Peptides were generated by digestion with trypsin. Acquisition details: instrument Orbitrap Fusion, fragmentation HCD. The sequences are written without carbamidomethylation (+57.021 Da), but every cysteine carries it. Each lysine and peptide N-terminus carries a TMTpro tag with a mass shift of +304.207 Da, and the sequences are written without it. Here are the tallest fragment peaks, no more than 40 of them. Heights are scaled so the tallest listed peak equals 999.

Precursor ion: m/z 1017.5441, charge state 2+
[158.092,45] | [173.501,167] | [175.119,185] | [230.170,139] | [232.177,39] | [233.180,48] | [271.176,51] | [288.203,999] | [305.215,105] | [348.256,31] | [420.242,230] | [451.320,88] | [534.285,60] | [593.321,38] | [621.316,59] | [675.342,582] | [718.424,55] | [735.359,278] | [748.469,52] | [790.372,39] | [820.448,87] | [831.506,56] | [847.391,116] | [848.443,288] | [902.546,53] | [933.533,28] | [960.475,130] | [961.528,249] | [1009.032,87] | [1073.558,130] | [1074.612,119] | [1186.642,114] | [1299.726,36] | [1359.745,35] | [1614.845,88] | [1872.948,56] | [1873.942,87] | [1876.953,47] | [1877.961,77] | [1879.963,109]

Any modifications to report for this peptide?
The answer is no.

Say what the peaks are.
288.203 (y2), 675.342 (y6), 848.443 (b5), 735.359 (b4), 961.528 (b6), 420.242 (b1), 175.119 (y1), 1073.558 (y10), 960.475 (y9), 1074.612 (b7), 847.391 (y8), 1186.642 (y11), 305.215 (cleaved tag), 1614.845 (y15), 1009.032 (parent-NH3++), 820.448 (a5), 534.285 (b2), 621.316 (b3), 271.176 (y2-NH3), 158.092 (y1-NH3), 790.372 (y7), 593.321 (a3), 1299.726 (y12), 1359.745 (b10), 933.533 (a6)

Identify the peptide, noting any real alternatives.
DNSNIILLGDSQGDLR
Confidence in the match: 0.99